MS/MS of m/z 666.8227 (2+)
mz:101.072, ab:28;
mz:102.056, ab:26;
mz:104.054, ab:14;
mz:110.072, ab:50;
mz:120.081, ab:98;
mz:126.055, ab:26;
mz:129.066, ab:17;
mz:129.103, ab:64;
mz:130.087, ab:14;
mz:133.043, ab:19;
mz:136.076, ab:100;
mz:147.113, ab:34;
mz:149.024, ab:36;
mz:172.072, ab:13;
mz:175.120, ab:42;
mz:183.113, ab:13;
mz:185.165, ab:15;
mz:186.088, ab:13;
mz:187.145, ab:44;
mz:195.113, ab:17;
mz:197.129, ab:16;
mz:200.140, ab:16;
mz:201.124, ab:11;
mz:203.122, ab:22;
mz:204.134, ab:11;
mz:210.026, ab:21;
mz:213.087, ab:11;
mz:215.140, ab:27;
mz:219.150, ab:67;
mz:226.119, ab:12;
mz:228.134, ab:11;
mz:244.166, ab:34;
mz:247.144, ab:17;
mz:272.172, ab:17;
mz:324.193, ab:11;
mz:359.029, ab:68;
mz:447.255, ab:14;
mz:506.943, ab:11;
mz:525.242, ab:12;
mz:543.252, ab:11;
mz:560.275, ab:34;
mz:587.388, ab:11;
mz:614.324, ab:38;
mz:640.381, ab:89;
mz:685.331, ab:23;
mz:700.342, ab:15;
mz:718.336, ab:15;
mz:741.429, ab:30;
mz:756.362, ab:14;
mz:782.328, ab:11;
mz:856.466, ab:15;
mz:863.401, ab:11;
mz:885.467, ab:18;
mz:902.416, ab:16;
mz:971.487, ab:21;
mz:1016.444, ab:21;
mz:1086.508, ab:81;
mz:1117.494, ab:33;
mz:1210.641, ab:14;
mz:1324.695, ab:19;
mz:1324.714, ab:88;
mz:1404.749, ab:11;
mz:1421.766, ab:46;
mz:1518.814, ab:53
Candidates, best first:
#1 VFDDDTPVATPR | 0.99
Modifications: none
Calculated monoisotopic mass: 1331.6357 Da
Error: -3.7 ppm
Explained intensity: 26%
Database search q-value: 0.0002
Source protein: Uncharacterized protein (Tb11.02.2760, Q385Q8)
Residues: 725-736
Species: Trypanosoma brucei
Order not fixed by the main ion series: V1-F2, P7-T10
Marked peaks:
120.081 imm. F
175.120 y1
219.150 a2
247.144 b2
272.172 y2
640.381 y6
741.429 y7
856.466 y8
971.487 y9
1086.508 y10

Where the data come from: The sample analysed here came from Trypanosoma brucei. Recorded for this sample: material: cells; time: bloodstream form. The protease used was trypsin. Acquisition instrument: Q Exactive. Fragment m/z values are singly charged equivalents where a charge could be assigned, and as recorded otherwise.